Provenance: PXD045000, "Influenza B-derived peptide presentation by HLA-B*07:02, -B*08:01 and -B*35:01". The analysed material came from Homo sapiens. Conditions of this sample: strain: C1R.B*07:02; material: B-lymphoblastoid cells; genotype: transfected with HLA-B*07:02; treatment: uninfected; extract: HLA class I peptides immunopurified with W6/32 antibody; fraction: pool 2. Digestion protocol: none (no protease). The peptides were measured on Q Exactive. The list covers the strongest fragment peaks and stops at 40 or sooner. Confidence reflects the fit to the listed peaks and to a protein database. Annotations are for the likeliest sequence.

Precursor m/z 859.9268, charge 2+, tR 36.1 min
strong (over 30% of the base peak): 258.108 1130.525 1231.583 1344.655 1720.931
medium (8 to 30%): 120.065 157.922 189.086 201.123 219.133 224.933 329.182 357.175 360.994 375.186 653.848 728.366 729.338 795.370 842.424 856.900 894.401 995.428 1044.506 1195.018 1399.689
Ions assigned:
y1 +T 120.065
y2 +V 219.133
y10 1130.525
y11 +T 1231.583
y12 +I 1344.655
b2 +ST 189.086
b4 +SV 375.186
y2-H2O 201.123
b3-H2O 258.108
b4-H2O 357.175
Peptide: STSVITSSSTREYTVT [fairly high]
Modified residues: none; Calculated mass: 1717.8370 Da; Matched intensity: 52%; Protein: Nidogen-1 (NID1, P14543); Residues: 577-592; Stretches of unproven order: S1-T2, S3-V4, S7-T14